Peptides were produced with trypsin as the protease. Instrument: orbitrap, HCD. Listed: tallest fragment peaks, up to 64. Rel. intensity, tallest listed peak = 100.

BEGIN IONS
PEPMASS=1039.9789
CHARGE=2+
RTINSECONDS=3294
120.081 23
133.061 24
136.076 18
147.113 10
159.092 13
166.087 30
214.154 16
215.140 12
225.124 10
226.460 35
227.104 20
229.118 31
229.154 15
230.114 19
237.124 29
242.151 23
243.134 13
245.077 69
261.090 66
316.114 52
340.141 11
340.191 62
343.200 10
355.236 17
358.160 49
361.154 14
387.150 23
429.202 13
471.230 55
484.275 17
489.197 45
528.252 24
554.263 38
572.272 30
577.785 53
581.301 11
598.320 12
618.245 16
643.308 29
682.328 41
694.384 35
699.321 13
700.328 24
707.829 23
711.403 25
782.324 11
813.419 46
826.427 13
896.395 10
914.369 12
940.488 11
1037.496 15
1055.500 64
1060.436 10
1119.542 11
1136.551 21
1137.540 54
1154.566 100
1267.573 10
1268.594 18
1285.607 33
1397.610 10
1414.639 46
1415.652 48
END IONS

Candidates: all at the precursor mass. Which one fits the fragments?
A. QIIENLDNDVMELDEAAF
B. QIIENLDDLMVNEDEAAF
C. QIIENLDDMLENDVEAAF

A - QIIENLDNDVMELDEAAF. Ion types: b and y; matched: 13 for A, 8 for B and 8 for C.

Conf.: very strong
Peak identities:
1154.566: b10+
1055.500: b9+
1137.540: b10-NH3+
316.114: DEA internal
358.160: ELD internal
1415.652: b12+ 13C
1414.639: b12+
694.384: b6-NH3+
1285.607: b11+
166.087: y1+
237.124: y2+
711.403: b6+
120.081: imm(F)
387.150: DEAA internal
242.151: b2+
1136.551: b10-H2O+
1268.594: b11-NH3+
355.236: b3+
484.275: b4+
214.154: a2+
1037.496: b9-H2O+
826.427: b7+
598.320: b5+
940.488: b8+
581.301: b5-NH3+
225.124: b2-NH3+
1397.610: b12-NH3+